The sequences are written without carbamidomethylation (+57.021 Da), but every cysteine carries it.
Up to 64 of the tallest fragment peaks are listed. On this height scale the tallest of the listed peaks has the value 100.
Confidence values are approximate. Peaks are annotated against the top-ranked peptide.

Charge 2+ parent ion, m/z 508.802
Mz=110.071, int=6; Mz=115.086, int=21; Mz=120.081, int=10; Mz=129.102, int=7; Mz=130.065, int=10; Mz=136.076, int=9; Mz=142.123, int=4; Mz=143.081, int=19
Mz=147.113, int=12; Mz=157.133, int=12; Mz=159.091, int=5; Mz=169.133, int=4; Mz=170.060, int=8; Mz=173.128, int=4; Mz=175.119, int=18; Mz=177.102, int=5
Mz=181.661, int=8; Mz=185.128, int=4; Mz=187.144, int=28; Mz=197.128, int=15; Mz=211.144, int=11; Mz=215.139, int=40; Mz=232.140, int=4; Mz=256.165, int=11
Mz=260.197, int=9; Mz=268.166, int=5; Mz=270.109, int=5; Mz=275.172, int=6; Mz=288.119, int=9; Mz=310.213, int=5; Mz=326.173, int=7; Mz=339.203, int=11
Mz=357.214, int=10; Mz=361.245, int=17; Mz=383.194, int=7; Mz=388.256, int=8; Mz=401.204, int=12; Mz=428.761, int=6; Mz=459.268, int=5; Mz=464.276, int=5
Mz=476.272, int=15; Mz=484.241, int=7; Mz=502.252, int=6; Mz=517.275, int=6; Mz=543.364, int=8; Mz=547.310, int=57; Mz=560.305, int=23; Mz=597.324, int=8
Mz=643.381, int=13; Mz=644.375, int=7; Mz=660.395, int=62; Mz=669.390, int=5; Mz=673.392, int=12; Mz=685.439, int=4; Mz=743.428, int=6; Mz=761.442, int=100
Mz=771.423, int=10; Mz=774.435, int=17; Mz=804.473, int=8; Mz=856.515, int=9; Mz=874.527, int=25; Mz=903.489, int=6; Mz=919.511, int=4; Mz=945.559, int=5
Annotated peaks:
mz,ion
115.086,a2
129.102,y1-18
143.081,b2
147.113,y1
157.133,internal AL-28
185.128,internal AL
187.144,internal LT-28
197.128,internal LT-18
215.139,internal LT
256.165,b3
260.197,y2
270.109,internal ADT-18
288.119,internal ADT
339.203,b4-18
357.214,b4
361.245,y3
401.204,internal TIAD
428.761,y8-18(2+)
464.276,y9-18(2+)
476.272,y4
547.310,y5
660.395,y6
743.428,y7-18
761.442,y7
856.515,y8-18
874.527,y8
945.559,y9
Peptide candidates:
1. AALTIADTLK [99%]
Mods: none; Formula: C45H81N11O15; Cleavages seen: 9 of 9; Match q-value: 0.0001; Protein match: Cation-transporting P-type ATPase B (ctpB, P9WPT9); Location: 569-578

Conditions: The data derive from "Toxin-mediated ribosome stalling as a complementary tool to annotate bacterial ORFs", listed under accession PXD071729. The sample was prepared from Mycobacterium tuberculosis H37Rv. Proteins were digested with trypsin. The experiment used Orbitrap Eclipse as its mass spectrometer.